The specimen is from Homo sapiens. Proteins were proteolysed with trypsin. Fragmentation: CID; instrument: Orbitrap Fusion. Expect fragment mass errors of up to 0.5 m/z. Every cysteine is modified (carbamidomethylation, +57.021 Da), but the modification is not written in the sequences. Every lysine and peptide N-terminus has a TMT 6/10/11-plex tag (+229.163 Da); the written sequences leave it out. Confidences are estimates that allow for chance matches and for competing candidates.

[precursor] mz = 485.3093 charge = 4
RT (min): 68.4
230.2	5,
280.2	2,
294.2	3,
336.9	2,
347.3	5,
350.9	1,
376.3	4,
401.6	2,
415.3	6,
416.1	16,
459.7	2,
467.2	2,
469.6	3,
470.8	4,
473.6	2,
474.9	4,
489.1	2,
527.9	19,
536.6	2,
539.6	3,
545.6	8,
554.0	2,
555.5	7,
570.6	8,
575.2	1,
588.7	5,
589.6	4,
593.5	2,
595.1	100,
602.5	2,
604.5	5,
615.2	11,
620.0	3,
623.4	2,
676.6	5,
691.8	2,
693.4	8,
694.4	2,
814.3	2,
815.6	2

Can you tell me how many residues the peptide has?
The peptide has 10 residues.

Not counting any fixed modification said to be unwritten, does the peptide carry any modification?
The answer is no.

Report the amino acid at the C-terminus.
Lysine, i.e. K.

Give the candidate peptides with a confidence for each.
KIEFLRPGYK
Confidence: 99%

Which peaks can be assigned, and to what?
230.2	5 n/a,
280.2	2 n/a,
294.2	3 n/a,
336.9	2 n/a,
347.3	5 y4²⁺,
350.9	1 n/a,
376.3	4 y1,
401.6	2 n/a,
415.3	6 n/a,
416.1	16 b6³⁺,
459.7	2 n/a,
467.2	2 n/a,
469.6	3 n/a,
470.8	4 n/a,
473.6	2 n/a,
474.9	4 n/a,
489.1	2 n/a,
527.9	19 n/a,
536.6	2 n/a,
539.6	3 y2,
545.6	8 b5²⁺,
554.0	2 n/a,
555.5	7 y7²⁺,
570.6	8 n/a,
575.2	1 n/a,
588.7	5 n/a,
589.6	4 n/a,
593.5	2 n/a,
595.1	100 n/a,
602.5	2 n/a,
604.5	5 n/a,
615.2	11 n/a,
620.0	3 y8²⁺,
623.4	2 n/a,
676.6	5 n/a,
691.8	2 n/a,
693.4	8 y4,
694.4	2 y4 M+1,
814.3	2 n/a,
815.6	2 n/a

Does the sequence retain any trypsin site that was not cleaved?
Cleavage did not occur after K1; the total is 1.

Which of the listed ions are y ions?
y1, y2, y4, y7 and y8.

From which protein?
Small subunit processome component 20 homolog (UTP20, O75691), residues 2760 to 2769.

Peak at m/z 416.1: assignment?
It is b6³⁺ at m/z 416.1: the first 6 residues (KIEFLR), charge 3+.